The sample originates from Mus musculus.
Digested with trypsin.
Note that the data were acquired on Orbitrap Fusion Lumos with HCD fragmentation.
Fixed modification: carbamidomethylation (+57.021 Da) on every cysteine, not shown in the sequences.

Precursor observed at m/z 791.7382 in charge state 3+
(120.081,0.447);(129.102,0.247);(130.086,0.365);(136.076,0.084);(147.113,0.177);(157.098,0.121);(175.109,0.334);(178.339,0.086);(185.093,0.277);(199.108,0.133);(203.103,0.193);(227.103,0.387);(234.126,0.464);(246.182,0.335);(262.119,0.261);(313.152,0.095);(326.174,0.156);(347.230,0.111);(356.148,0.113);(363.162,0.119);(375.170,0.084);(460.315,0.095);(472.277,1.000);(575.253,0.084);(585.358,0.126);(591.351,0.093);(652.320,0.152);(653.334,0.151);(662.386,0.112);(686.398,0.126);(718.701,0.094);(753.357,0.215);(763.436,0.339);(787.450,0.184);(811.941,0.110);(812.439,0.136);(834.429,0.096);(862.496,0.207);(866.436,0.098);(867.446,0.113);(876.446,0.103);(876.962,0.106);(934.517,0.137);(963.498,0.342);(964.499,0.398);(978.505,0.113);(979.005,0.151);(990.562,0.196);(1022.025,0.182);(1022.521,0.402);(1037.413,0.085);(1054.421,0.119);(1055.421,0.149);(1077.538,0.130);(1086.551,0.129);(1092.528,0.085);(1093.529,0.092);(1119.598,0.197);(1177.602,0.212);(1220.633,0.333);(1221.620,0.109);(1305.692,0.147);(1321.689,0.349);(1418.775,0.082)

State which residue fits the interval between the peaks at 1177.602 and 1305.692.
The separation is 128.090, consistent with lysine (K) at residue mass 128.095.

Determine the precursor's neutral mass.
2372.193 Da, found by subtracting 1.00728 from the m/z and multiplying the difference by 3.

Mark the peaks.
- y1 +K, 147.113
- y2 +V, 246.182
- y4 +PE, 472.277
- y5 +L, 585.358
- y6 +T, 686.398
- y7 +T, 787.450
- y8 +F, 934.517
- y10 +DQ, 1177.602
- y11 +K, 1305.692
- y12 +L, 1418.775
- y14++ +GF, 811.941
- y17++ +GFE, 978.505
- y18++ +S, 1022.025
- b2 +TT, 203.103
- y1-H2O, 129.102
- y1-NH3, 130.086
- y15-H2O++, 867.446
- y19-NH3++, 1077.538
- b2-H2O, 185.093
- b3-H2O, 313.152
- a2, 175.109
- imm F, 120.081
- y14++ isotope, 812.439
- y17++ isotope, 979.005
- y18++ isotope, 1022.521

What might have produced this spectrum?
TTQSGFEGFLKDQFTTLPEVK (prob. 0.99)
Likely co-fragmented peptide: NFTTEQVTAMLLSK [z=2] - b2 262.119, y3 347.230, b3 363.162, y5 591.351, y6 662.386, y7 763.436, y9 990.562, y10 1119.598, y12 1321.689